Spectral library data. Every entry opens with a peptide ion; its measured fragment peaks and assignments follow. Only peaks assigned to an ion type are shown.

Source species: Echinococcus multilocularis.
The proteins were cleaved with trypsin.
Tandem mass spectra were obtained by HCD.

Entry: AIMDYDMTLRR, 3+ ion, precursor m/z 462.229
104.05=27 Imm-M
112.09=12 Imm-R-NH3
136.08=43 Imm-Y
157.13=100 a2
175.12=35 y1
185.13=11 b2
205.10=5 MT-CO internal
219.08=7 MD-CO internal
233.10=4 MT internal
247.08=15 MD internal
251.10=13 DY-CO internal
279.10=7 DY internal
338.70=58 y5^2
396.21=6 y6^2
427.28=4 y3-NH3
477.74=60 y7^2
525.17=4 MDYD internal
528.33=9 y4-NH3
535.26=17 y8^2
600.78=59 y9^2
659.36=12 y5-NH3
774.39=13 y6-NH3
937.45=7 y7-NH3
1052.48=7 y8-NH3
Confidence: very strong, 99%

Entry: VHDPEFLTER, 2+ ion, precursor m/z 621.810
86.10=9 Imm-L/I
102.06=2 Imm-E
110.07=37 Imm-H
112.09=2 Imm-R-NH3
120.08=3 Imm-F
175.12=18 y1
209.14=15 a2
215.14=3 LT internal
227.10=3 PE internal
237.13=63 b2
253.09=36 HD internal
304.16=2 y2
334.15=7 b3-H2O
352.16=34 b3
374.17=4 PEF internal
388.18=2 y3-NH3
405.21=2 y3
518.29=2 y4
572.28=9 y9^2
665.36=11 y5
794.40=3 y6
873.45=2 y7-H2O
874.44=3 y7-NH3
891.46=100 y7
1006.48=24 y8
Confidence: very strong, 99%

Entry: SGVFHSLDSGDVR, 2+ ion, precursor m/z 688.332
110.07=32 Imm-H
112.09=2 Imm-R-NH3
120.08=12 Imm-F
145.06=2 b2
158.09=2 y1-NH3
175.12=16 y1
201.12=2 SL internal
225.10=6 HS internal
226.12=2 b3-H2O
244.13=18 b3
257.14=3 FH-CO internal
257.16=2 y2-NH3
274.19=100 y2
285.13=13 FH internal
372.17=3 FHS internal
453.21=2 HSLD internal
484.23=4 y9-H2O^2
493.24=10 y9^2
500.26=10 a5
510.25=2 b5-H2O
528.26=10 b5
533.27=18 y5
557.77=3 y10-H2O^2
566.77=2 y10^2
597.28=3 b6-H2O
615.29=6 b6
616.30=2 y11^2
648.30=8 y6
679.33=3 precursor-H2O^2
710.36=2 b7-H2O
761.38=13 y7
830.40=2 y8-H2O
843.40=6 b8
848.41=44 y8
967.46=2 y9-H2O
985.47=19 y9
1084.47=4 b11-H2O
1102.48=10 b11
1132.53=6 y10
Confidence: very strong, 99%

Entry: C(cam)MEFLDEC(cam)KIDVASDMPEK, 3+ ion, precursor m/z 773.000
199.11=13 PE-CO internal
201.12=13 LD-CO internal
227.10=30 PE internal
229.12=18 LD internal
258.14=10 y2-H2O
261.09=8 ME internal
264.08=57 a2
276.16=9 y2
277.12=11 EF internal
286.14=25 DVA internal
289.13=23 C(cam)K internal
292.08=46 b2
355.20=9 y3-H2O
373.21=100 y3
405.11=11 DEC(cam) internal
421.12=56 b3
487.22=10 y4-NH3
504.25=49 y4
568.19=10 b4
706.31=22 y6
777.35=37 y7
818.86=11 y14^2
875.40=12 y15^2
876.41=24 y8
991.44=42 y9
1104.52=26 y10
1232.61=10 y11
Confidence: very strong, 99%

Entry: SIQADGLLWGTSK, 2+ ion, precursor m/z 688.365
101.07=33 Imm-Q
129.10=10 y1-H2O
130.09=6 y1-NH3
147.11=9 y1
159.09=5 Imm-W
172.11=6 QA-CO internal
173.13=100 a2
200.10=8 QA internal
201.12=16 b2
216.14=3 y2-H2O
234.15=11 y2
242.15=4 IQ internal
286.14=5 DGL internal
315.13=5 QAD internal
329.18=14 b3
335.19=6 y3
357.17=3 ADGL internal
374.20=8 y4-H2O
392.21=30 y4
400.22=3 b4
578.29=41 y5
673.36=3 y6-H2O
691.38=22 y6
804.46=3 y7
861.48=13 y8
976.51=16 y9
1029.53=4 y10-H2O
1047.55=21 y10
1158.57=6 y11-NH3
Confidence: very strong, 99%